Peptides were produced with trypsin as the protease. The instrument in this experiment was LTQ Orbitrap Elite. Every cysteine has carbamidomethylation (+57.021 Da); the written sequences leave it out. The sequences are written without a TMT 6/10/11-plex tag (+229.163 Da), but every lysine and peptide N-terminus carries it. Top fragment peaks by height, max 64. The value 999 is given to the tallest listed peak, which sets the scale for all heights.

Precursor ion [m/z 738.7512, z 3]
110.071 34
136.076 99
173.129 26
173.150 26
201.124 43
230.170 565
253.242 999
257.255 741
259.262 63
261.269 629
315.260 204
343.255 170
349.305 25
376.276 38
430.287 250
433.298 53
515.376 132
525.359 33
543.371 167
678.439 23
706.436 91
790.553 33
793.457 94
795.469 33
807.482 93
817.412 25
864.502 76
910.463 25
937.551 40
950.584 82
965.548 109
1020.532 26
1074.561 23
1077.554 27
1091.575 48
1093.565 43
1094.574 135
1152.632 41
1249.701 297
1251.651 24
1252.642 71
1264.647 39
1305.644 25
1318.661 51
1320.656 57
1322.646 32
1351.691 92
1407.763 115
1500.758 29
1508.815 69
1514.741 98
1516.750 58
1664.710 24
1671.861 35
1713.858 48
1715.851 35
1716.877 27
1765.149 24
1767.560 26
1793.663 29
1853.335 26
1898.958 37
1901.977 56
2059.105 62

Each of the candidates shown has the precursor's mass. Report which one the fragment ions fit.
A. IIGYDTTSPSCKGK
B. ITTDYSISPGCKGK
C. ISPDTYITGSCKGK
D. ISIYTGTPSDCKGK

D, i.e. ISIYTGTPSDCKGK. A count of matched b and y ions gives 6 for A, 7 for B, 7 for C and 17 for D.

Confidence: high, 99%
Explained peaks:
  376.276 y1+
  433.298 y2+
  790.553 y3+
  950.584 y4+
  1152.632 y6+
  1249.701 y7+
  1407.763 y9+
  1508.815 y10+
  1671.861 y11+
  343.255 b1+
  430.287 b2+
  543.371 b3+
  706.436 b4+
  807.482 b5+
  864.502 b6+
  965.548 b7+
  1264.647 b10+
  525.359 b3-H2O+
  315.260 a1+
  515.376 a3+
  678.439 a4+
  937.551 a7+
  817.412 int PSDCK
  136.076 Y immonium
  230.170 tag ion